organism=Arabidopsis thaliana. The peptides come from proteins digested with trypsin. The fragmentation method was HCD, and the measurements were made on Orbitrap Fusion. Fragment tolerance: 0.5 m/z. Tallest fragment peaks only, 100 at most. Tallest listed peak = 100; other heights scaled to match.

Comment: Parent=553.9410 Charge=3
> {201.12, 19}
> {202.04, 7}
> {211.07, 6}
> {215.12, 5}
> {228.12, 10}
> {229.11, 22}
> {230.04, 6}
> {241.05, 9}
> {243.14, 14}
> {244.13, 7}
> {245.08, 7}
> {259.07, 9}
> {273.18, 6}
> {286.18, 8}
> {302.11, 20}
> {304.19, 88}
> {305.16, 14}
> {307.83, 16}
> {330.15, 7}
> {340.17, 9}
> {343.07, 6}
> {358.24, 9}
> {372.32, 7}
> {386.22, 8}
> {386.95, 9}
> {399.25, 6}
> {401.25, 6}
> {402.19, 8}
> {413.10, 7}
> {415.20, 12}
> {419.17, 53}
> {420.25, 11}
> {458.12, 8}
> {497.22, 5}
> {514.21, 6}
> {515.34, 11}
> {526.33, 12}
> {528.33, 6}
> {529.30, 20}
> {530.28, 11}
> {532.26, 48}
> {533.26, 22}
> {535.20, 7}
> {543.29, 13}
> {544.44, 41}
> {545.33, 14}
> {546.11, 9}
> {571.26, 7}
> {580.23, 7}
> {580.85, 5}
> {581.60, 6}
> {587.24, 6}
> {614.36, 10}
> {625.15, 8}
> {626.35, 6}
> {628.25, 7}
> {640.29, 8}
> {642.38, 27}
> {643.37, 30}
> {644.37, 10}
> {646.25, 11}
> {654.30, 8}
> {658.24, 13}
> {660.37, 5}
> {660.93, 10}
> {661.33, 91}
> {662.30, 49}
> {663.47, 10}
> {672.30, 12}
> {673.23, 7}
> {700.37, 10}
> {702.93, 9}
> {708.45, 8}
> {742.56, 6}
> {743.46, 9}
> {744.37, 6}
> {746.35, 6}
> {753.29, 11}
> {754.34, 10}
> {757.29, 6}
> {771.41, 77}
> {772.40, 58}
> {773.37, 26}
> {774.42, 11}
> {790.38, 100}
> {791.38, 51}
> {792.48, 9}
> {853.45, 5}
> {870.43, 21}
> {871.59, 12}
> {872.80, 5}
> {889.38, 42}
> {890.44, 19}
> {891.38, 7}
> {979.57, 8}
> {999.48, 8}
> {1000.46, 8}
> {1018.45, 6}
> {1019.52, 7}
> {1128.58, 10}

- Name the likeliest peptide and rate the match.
  VKDGEIEVEEIDER
Reliability: 0.99
Competing matches: none in contention

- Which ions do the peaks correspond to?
  228.12 b2, 286.18 y2-H2O, 304.19 y2, 386.22 b7²⁺, 401.25 y3-H2O, 402.19 y3-NH3, 419.17 y3, 420.25 y3+i, 529.30 b5, 532.26 y4, 533.26 y4+i, 614.36 a6, 642.38 b6, 643.37 y5-H2O, 644.37 y5-H2O+i, 661.33 y5, 662.30 y5+i, 743.46 b13²⁺, 771.41 b7, 790.38 y6, 791.38 y6+i, 853.45 b8-NH3, 870.43 b8, 871.59 b8+i, 889.38 y7, 890.44 y7+i, 999.48 b9, 1000.46 y8-H2O, 1018.45 y8, 1128.58 b10